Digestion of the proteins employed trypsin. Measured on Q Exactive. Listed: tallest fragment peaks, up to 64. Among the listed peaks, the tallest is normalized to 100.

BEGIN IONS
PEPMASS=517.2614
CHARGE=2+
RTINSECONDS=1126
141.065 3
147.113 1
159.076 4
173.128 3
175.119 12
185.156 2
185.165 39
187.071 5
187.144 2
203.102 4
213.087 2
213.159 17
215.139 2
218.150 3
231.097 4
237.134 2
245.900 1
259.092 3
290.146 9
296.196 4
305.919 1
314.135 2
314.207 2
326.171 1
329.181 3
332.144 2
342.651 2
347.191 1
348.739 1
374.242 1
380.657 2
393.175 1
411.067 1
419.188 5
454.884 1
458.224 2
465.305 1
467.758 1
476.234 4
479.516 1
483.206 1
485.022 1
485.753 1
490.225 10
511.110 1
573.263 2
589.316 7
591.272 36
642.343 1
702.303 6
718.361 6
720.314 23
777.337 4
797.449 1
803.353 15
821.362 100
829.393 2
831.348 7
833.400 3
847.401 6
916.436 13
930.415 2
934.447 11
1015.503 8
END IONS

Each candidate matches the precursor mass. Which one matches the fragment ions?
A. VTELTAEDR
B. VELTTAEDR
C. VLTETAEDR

VLTETAEDR, listed as C. Totals of matched b and y ions: 7 for A, 6 for B and 10 for C.

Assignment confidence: 99%
Ion assignments:
ion	m/z
y1	175.119
y2	290.146
y3	419.188
y4	490.225
y5	591.272
y6	720.314
y7	821.362
y8	934.447
b2	213.159
b3	314.207
y5-H2O	573.263
y6-H2O	702.303
y7-H2O	803.353
y8-H2O	916.436
b3-H2O	296.196
a2	185.165
int LT-CO	187.144
int TE-CO	203.102
int TE-H2O	213.087
int LT	215.139
int TE	231.097
int TET-H2O	314.135
int TET	332.144
Likely interfering peptide: GEEELEEAK/2 at m/z 517.24, with y1 147.113, b2 187.071, y2 218.150, y3 347.191, y4 476.234, y5 589.316, y6 718.361, y7 847.401